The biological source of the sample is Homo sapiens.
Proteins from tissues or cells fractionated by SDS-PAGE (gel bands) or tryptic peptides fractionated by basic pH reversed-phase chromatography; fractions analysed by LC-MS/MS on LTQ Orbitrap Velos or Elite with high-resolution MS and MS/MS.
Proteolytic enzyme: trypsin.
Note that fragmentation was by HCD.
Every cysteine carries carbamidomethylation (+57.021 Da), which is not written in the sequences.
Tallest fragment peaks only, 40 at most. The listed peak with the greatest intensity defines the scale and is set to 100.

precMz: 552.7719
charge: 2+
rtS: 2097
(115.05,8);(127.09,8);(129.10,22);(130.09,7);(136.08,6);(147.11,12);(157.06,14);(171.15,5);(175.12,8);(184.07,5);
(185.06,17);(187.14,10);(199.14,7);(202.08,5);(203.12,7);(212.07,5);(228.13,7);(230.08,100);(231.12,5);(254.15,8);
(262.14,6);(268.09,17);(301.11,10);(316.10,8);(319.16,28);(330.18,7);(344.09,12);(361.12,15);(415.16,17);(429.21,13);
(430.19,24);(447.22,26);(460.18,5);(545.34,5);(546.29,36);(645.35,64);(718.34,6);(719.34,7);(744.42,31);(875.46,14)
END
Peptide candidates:
1) N[Deamidated]NMVVVQGDK: 0.50
2) NN[Deamidated]MVVVQGDK: 0.50
Taxon: Homo sapiens
Assigned peaks (top candidate): 147.11 y1, 262.14 y2, 319.16 y3, 447.22 y4, 546.29 y5, 645.35 y6, 744.42 y7, 875.46 y8, 230.08 b2, 361.12 b3, 460.18 b4, 129.10 y1-H2O, 130.09 y1-NH3, 429.21 y4-H2O, 430.19 y4-NH3, 212.07 b2-H2O, 344.09 b3-NH3, 202.08 a2, 171.15 internal VV-CO, 199.14 internal VV, 203.12 internal MV-CO, 228.13 internal VQ, 231.12 internal MV, 301.11 internal QGD, 330.18 internal MVV